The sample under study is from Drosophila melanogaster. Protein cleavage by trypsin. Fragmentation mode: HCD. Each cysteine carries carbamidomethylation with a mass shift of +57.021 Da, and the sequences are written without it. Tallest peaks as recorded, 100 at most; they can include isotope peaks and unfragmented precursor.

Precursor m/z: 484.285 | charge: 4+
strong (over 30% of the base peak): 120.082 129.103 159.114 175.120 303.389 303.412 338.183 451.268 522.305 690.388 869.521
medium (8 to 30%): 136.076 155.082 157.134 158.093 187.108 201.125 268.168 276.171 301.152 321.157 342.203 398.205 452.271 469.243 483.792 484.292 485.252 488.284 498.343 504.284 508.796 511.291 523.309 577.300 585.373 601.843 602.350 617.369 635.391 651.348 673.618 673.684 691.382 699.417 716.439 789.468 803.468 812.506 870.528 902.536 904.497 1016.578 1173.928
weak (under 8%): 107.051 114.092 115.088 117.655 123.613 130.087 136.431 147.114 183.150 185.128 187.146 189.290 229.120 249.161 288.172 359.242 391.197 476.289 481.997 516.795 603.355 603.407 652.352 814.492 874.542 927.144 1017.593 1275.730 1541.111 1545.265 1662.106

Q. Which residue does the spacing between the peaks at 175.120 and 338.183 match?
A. The difference is 163.063, which corresponds to tyrosine (Y), residue mass 163.063.

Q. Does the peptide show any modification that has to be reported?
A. Negative.

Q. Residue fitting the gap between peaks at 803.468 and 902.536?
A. Taking the difference yields 99.068, in agreement with valine (V), residue mass 99.068.

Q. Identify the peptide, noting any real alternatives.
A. {"SVFKDLIVKDGPLALYR": "firm"}

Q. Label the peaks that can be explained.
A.
imm F 120.082
imm Y 136.076
int GP 155.082
int LA-CO 157.134
y1-NH3+ 158.093
a2+ 159.114
y1+ 175.120
int LA 185.128
b2+ 187.108
int DL-CO 201.125
int DL 229.120
int GPL 268.168
int FK 276.171
int KDG 301.152
y2-NH3+ 321.157
y2+ 338.183
int DLI 342.203
int FKD 391.197
int KDGP 398.205
y3+ 451.268
y3+ isotope 452.271
int FKDL 504.284
y9++ 516.795
y4+ 522.305
y4+ isotope 523.309
b5+ 577.300
b11++ 601.843
b11++ isotope 602.350
y5+ 635.391
b6+ 690.388
y7+ 789.468
b7+ 803.468
a8+ 874.542
b8+ 902.536
y8+ 904.497

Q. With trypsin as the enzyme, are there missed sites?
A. 2: after K4 and K9.

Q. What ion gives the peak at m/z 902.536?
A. mz=902.536; ion=b8+; description=the first 8 residues (SVFKDLIV), charge 1+

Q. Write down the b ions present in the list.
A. b2, b5, b6, b7, b8 and b11.